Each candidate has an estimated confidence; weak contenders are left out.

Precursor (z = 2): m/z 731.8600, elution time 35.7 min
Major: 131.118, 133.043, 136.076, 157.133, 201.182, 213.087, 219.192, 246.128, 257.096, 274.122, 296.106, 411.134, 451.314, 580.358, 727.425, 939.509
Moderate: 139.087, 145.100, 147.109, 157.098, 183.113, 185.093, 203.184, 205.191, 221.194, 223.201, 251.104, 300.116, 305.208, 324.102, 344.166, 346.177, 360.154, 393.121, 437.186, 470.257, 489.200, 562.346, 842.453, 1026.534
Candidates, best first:
  IC[+57.0215]YSPDFEK[+304.2054] | confident, 99%
Bonds covered: 7 of 8 | Residues whose order the peaks leave open: I1-C2
Peak identities: b2 = 274.12, immonium Y = 136.08, y1 = 451.31, int. C[+57.0215]Y-CO = 296.11, y3 = 727.43, y5 = 939.51, a2 = 246.13, int. PD = 213.09, int. C[+57.0215]YS = 411.13, immonium C(cam) = 133.04, y2 = 580.36, int. C[+57.0215]Y = 324.10, y4 = 842.45, int. SP = 185.09, int. PDF = 360.15, int. C[+57.0215]YS-H2O = 393.12, y6 = 1026.53, int. SP-CO = 157.10, int. SPD = 300.12, y2-H2O = 562.35, y5++ = 470.26, b3 = 437.19

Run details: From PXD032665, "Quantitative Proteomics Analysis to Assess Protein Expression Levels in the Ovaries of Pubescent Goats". The origin of the sample is Capra hircus. Experimental condition: strain: Anhui white goat; material: ovary; itraq mix: prepubertal and pubertal ovaries. The digesting enzyme was trypsin. What were the spectra measured on? Q Exactive HF.